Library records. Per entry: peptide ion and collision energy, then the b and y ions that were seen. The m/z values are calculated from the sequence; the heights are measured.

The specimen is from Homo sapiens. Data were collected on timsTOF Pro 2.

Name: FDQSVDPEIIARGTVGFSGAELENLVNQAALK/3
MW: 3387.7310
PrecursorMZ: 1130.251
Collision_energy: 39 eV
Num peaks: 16
391.16 45 b(3)
478.19 61 b(4)
577.26 99 b(5)
606.85 68 y(11)++
644.37 59 y(6)
692.29 36 b(6)
743.44 52 y(7)
814.92 100 b(15)++
856.53 7 y(8)
970.57 56 y(9)
1089.03 82 b(21)++
1099.61 34 y(10)
1267.11 97 b(24)++
1323.66 41 b(25)++
1349.23 55 y(26)++
1406.75 39 y(27)++

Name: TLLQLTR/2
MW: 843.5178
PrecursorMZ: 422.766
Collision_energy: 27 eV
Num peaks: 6
215.14 14 b(2)
456.28 6 b(4)
517.31 27 y(4)
630.39 100 y(5)
670.41 12 b(6)
743.48 9 y(6)

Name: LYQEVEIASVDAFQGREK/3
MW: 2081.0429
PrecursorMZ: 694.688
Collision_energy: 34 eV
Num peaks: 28
277.15 55 b(2)
382.71 33 y(6)++
405.21 68 b(3)
418.22 49 y(7)++
432.26 34 y(3)
475.74 50 y(8)++
489.28 31 y(4)
525.27 28 y(9)++
534.26 56 b(4)
568.79 48 y(10)++
604.31 74 y(11)++
617.34 29 y(5)
660.85 68 y(12)++
725.37 54 y(13)++
762.37 34 b(6)
764.40 57 y(6)
774.90 54 y(14)++
835.44 22 y(7)
839.43 100 y(15)++
903.46 81 y(16)++
903.95 83 b(16)++
950.47 32 y(8)
968.48 46 b(17)++
984.99 36 y(17)++
1049.54 23 y(9)
1136.57 32 y(10)
1207.61 34 y(11)
1320.69 31 y(12)

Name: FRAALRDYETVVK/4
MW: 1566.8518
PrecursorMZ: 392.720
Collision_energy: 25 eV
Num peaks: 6
246.18 35 y(2)
375.21 34 b(3)
415.74 100 b(7)++
446.25 29 b(4)
446.30 22 y(4)
497.27 90 b(8)++

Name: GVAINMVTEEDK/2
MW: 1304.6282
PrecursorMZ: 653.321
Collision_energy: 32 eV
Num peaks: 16
228.13 36 b(3)
341.22 29 b(4)
391.18 31 y(3)
455.26 10 b(5)
520.22 13 y(4)
586.30 32 b(6)
621.27 65 y(5)
685.37 8 b(7)
720.34 51 y(6)
786.42 5 b(8)
851.38 33 y(7)
915.46 9 b(9)
965.42 100 y(8)
1044.50 9 b(10)
1078.51 17 y(9)
1149.55 28 y(10)

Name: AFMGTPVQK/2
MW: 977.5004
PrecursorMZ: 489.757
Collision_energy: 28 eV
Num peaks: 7
350.15 51 b(3)
471.29 54 y(4)
572.34 35 y(5)
629.36 100 y(6)
760.40 72 y(7)
832.40 14 b(8)
907.47 42 y(8)

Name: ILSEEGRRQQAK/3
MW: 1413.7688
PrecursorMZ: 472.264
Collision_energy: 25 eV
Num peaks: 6
422.25 37 y(7)++
486.77 45 y(8)++
551.29 29 y(9)++
594.81 100 y(10)++
630.37 24 y(5)
651.35 66 y(11)++

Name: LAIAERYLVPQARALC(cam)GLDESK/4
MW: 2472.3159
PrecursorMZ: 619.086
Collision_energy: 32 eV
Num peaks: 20
234.14 36 y(2)
363.19 20 y(3)
409.23 49 b(7)++
478.21 48 y(4)
591.30 38 y(5)
610.31 100 y(11)++
648.32 21 y(6)
654.39 17 b(6)
674.34 46 y(12)++
722.86 96 y(13)++
772.40 43 y(14)++
808.35 43 y(7)
817.46 46 b(7)
828.94 50 y(15)++
930.54 36 b(8)
992.47 24 y(9)
1029.61 30 b(9)
1088.56 10 y(19)++
1148.57 24 y(10)
1347.67 25 y(12)

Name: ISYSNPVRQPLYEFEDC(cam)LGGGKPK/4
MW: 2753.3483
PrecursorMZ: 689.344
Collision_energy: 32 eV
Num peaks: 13
451.22 45 b(4)
466.24 86 y(9)++
543.32 68 y(6)
656.41 67 y(7)
709.88 100 b(12)++
912.45 76 b(15)++
931.47 40 y(9)
1045.54 66 b(9)
1060.51 60 y(10)
1095.55 98 y(19)++
1196.09 64 y(21)++
1207.58 29 y(11)
1499.68 66 y(13)

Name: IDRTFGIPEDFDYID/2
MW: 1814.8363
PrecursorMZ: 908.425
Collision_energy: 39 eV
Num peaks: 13
410.19 30 y(3)
486.27 45 b(4)
525.22 29 y(4)
633.34 73 b(5)
672.29 36 y(5)
690.36 50 b(6)
803.44 100 b(7)
1013.41 66 y(8)
1029.54 57 b(9)
1144.56 36 b(10)
1183.52 68 y(10)
1406.66 20 b(12)
1569.72 50 b(13)

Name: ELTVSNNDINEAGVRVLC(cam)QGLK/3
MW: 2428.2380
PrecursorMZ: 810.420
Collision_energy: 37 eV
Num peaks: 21
243.13 40 b(2)
344.18 46 b(3)
443.25 45 b(4)
530.28 44 b(5)
565.33 59 y(10)++
600.85 39 y(11)++
644.32 51 b(6)
722.39 57 y(13)++
758.37 33 b(7)
778.93 36 y(14)++
836.45 77 y(15)++
873.39 55 b(8)
893.47 67 y(16)++
950.49 52 y(17)++
986.48 7 b(9)
994.00 100 y(18)++
1043.54 93 y(19)++
1085.53 29 b(20)++
1094.06 54 y(20)++
1150.60 43 y(21)++
1329.73 20 y(12)